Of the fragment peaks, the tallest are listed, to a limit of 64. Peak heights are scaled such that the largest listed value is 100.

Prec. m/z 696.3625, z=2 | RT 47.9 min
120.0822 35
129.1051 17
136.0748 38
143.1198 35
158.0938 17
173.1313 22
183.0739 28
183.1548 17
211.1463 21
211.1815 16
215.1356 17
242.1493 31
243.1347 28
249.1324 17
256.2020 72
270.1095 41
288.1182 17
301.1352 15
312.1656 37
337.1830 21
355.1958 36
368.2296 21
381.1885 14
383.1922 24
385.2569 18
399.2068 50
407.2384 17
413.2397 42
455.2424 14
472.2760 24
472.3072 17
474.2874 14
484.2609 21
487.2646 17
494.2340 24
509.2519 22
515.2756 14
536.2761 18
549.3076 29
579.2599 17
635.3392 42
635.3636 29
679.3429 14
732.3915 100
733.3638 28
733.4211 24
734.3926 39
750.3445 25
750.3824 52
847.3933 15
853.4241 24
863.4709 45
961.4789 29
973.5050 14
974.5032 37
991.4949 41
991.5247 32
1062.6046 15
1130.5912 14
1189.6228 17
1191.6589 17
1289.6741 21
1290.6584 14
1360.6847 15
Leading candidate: EASIQIDYSPLR (confidence 0.99)
Modifications: none | Chemical formula: C61H98N16O21 | Precursor mass error: +0.9 ppm | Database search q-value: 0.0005 | Protein match: Structural maintenance of chromosomes protein 1B (Smc1b, Q920F6) | Location: 971-982 | Species: Mus musculus | Measured neutral mass: 1390.710 Da | Residues whose order the peaks leave open: E1-A2, Y8-S9, P10-R12
Explained peaks:
120.0822 35 ?
129.1051 17 ?
136.0748 38 immonium Y
143.1198 35 ?
158.0938 17 y1-NH3+
173.1313 22 ?
183.0739 28 b2-H2O+
183.1548 17 ?
211.1463 21 ?
211.1815 16 ?
215.1356 17 ?
242.1493 31 ?
243.1347 28 ?
249.1324 17 ?
256.2020 72 ?
270.1095 41 b3-H2O+
288.1182 17 b3+
301.1352 15 ?
312.1656 37 ?
337.1830 21 ?
355.1958 36 ?
368.2296 21 y3-NH3+
381.1885 14 ?
383.1922 24 b4-H2O+
385.2569 18 y3+
399.2068 50 ?
407.2384 17 ?
413.2397 42 ?
455.2424 14 ?
472.2760 24 ?
472.3072 17 ?
474.2874 14 ?
484.2609 21 ?
487.2646 17 y8-H2O++
494.2340 24 ?
509.2519 22 ?
515.2756 14 ?
536.2761 18 ?
549.3076 29 ?
579.2599 17 ?
635.3392 42 y5+
635.3636 29 ?
679.3429 14 ?
732.3915 100 ?
733.3638 28 y6-NH3+
733.4211 24 ?
734.3926 39 ?
750.3445 25 ?
750.3824 52 y6+
847.3933 15 ?
853.4241 24 ?
863.4709 45 y7+
961.4789 29 ?
973.5050 14 y8-H2O+
974.5032 37 y8-NH3+
991.4949 41 ?
991.5247 32 y8+
1062.6046 15 ?
1130.5912 14 ?
1189.6228 17 ?
1191.6589 17 y10+
1289.6741 21 ?
1290.6584 14 ?
1360.6847 15 ?

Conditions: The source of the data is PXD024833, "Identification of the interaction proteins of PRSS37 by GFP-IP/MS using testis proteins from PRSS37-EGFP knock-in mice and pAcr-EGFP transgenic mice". Sample species: Mus musculus. The sample: material: testis; genotype: PRSS37-EGFP knock-in heterozygous; extract: anti-GFP immunoprecipitation. Proteolytic enzyme: trypsin. The spectra were recorded on TripleTOF 5600.